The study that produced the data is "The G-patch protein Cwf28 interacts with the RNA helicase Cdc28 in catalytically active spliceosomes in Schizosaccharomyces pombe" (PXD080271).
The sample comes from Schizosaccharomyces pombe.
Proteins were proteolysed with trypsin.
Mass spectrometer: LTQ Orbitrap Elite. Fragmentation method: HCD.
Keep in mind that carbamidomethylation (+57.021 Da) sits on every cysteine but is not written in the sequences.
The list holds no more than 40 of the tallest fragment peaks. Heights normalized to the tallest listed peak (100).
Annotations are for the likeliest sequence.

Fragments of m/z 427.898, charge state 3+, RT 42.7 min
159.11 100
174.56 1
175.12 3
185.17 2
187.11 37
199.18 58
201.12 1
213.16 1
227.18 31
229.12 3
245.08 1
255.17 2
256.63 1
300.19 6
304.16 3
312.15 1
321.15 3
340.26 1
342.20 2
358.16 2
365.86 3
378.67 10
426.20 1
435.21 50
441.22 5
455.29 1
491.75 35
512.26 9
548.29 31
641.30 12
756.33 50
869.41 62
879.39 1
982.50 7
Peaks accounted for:
| m/z | ion |
|---|---|
| 159.11 | a2 |
| 869.41 | y7 |
| 199.18 | int. II-CO |
| 756.33 | y6 |
| 435.21 | y7 2+ |
| 187.11 | b2 |
| 491.75 | y8 2+ |
| 227.18 | int. II |
| 548.29 | y9 2+ |
| 641.30 | y5 |
| 378.67 | y6 2+ |
| 512.26 | y4 |
| 982.50 | y8 |
| 300.19 | b3 |
| 441.22 | y3 |
| 365.86 | y9 3+ |
| 321.15 | y5 2+ |
| 304.16 | y2 |
| 229.12 | int. ID |
| 175.12 | y1 |
| 342.20 | int. IID |
| 358.16 | int. IDE |
| 185.17 | int. VI-CO |
| 201.12 | int. ID-CO |
| 455.29 | int. IIID |
| 312.15 | y5-H2O 2+ |
| 213.16 | int. VI |
| 256.63 | y4 2+ |
| 340.26 | int. III |
| 426.20 | y7-H2O 2+ |
| 245.08 | int. DE |
First choice: SVIIIDEAHER
Conf.: 0.99
Molecular formula: C55H92N16O19; Theoretical neutral mass: 1280.6725 Da; Matched intensity: 99%; Bonds covered: 9 of 10; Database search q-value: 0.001; Observed mass: 1280.672 Da; Order not shown by the fragments: S1-V2